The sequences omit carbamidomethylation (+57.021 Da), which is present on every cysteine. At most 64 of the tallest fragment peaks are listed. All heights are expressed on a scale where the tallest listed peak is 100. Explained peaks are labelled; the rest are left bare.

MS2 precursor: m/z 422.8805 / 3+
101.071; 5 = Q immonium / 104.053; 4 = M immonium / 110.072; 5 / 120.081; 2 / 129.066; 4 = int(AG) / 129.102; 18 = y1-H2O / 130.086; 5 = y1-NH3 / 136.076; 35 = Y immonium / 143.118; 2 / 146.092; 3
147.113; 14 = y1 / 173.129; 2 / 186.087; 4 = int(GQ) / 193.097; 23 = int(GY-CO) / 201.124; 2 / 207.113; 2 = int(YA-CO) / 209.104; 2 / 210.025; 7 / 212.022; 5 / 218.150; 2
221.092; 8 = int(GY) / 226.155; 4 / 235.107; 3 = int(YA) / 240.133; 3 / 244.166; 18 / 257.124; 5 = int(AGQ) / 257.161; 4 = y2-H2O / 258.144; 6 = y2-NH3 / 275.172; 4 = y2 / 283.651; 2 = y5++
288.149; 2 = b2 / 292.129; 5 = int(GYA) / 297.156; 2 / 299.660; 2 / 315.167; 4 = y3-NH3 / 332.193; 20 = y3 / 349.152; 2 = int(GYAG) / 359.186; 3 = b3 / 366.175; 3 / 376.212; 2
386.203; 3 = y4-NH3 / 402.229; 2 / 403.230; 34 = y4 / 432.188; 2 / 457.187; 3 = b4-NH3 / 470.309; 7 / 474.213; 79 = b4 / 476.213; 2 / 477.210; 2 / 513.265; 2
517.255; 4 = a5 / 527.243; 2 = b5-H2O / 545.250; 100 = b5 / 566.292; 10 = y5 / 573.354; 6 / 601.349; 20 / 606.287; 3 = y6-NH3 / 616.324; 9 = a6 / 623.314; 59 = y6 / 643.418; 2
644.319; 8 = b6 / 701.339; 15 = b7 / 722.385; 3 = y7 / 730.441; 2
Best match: RMADAVGYAGQK (confidence 0.99)
Mods: none; Calculated mass: 1265.6187 Da; Share of listed intensity explained: 82%; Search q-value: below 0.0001; Measured neutral mass: 1265.620 Da

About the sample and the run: Sample origin: Arabidopsis thaliana. Experimental condition: material: seedlings, GFP immunoprecipitate. Cleavage enzyme: trypsin. Instrument for these spectra: Q Exactive Plus.